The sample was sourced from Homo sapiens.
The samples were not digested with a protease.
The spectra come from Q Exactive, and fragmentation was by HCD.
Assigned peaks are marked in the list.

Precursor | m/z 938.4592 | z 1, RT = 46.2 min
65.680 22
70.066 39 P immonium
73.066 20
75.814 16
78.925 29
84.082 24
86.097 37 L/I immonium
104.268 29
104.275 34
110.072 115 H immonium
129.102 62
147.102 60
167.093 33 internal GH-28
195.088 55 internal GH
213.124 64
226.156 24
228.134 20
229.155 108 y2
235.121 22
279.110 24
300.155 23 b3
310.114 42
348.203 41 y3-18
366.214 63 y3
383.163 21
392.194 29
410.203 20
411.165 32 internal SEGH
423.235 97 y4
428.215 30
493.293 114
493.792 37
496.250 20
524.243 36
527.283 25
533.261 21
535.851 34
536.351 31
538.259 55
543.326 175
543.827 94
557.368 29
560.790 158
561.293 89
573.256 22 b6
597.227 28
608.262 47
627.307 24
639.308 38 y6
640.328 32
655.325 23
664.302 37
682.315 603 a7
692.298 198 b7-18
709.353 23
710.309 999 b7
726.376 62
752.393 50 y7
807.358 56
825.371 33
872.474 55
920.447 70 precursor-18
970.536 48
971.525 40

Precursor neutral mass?
With 1.00728 as the proton mass, (m/z − 1.00728) × 1 = 937.452 Da.

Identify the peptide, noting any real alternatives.
GEISEGHLP - very high

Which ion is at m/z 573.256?
The ion b6 accounts for m/z 573.256: the first 6 residues (GEISEG), charge 1+.

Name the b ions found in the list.
b3, b6 and b7.

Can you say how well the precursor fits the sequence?
Compared with the calculated m/z (938.4578), the error amounts to +1.5 ppm.

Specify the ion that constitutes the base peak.
m/z 710.309 = b7; the first 7 residues (GEISEGH), charge 1+.